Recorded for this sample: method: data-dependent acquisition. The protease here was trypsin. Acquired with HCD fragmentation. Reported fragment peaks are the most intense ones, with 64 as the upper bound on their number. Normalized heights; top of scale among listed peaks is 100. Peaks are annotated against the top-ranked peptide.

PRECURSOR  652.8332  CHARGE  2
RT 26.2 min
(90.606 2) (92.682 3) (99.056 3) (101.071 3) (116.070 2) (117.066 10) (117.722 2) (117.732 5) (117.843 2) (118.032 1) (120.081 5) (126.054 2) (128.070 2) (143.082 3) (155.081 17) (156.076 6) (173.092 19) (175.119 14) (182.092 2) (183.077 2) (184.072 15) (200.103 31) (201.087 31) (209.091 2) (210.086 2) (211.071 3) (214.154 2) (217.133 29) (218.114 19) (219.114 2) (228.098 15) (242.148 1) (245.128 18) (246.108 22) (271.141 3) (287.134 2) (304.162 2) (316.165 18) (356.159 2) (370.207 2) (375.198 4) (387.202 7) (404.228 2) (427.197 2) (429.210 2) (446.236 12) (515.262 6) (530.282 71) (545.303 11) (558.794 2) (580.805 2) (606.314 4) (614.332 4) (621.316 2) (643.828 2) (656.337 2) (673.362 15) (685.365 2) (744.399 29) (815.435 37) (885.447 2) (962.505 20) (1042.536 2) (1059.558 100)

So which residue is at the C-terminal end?
The residue is arginine (R).

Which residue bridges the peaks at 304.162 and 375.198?
Taking the difference yields 71.036, in agreement with alanine (A), residue mass 71.037.

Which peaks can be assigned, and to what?
101.07 -> imm. Q | 117.07 -> a1 | 120.08 -> imm. F | 143.08 -> int AA | 173.09 -> int AE-CO | 175.12 -> y1 | 183.08 -> int AE-H2O | 200.10 -> int AQ | 201.09 -> int AE | 217.13 -> int PF-CO | 218.11 -> a2 | 219.11 -> int FA | 228.10 -> b2-H2O | 242.15 -> int VAA | 245.13 -> int PF | 246.11 -> b2 | 271.14 -> int AAQ | 287.13 -> y2-NH3 | 304.16 -> y2 | 316.17 -> int PFA | 370.21 -> int AAQV | 375.20 -> y3 | 387.20 -> int PFAA | 429.21 -> y4-NH3 | 446.24 -> y4 | 515.26 -> int PFAAQ | 530.28 -> y10++ | 545.30 -> y5 | 580.81 -> y11++ | 614.33 -> int PFAAQV | 643.83 -> parent-H2O++ | 656.34 -> y6-NH3 | 673.36 -> y6 | 744.40 -> y7 | 815.44 -> y8 | 962.51 -> y9 | 1042.54 -> y10-NH3 | 1059.56 -> y10

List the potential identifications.
1. [Carbamidomethyl]-STPFAAQVAAER [85%]
2. another sequence or form [15%]